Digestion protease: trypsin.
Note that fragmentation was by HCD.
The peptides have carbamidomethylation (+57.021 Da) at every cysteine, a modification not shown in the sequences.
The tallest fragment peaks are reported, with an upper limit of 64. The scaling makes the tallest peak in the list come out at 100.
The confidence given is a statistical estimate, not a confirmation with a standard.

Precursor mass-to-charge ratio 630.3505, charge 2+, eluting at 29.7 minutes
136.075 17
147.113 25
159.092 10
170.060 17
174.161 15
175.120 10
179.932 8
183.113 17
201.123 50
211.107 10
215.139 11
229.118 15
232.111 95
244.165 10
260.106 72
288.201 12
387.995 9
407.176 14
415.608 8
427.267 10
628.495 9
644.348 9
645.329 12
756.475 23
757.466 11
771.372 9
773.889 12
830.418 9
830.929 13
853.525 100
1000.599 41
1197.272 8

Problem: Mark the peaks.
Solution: y1 147.113, y2 244.165, y7 756.475, y8 853.525, y8++ 427.267, y9 1000.599, b2 260.106, b3 407.176, a2 232.111, SI-H2O internal 183.113, SI internal 201.123

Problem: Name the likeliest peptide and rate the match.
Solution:
1) CVFPSIVGRPK - 0.99

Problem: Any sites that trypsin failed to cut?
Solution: No.

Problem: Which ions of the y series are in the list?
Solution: y1, y2, y7, y8 and y9.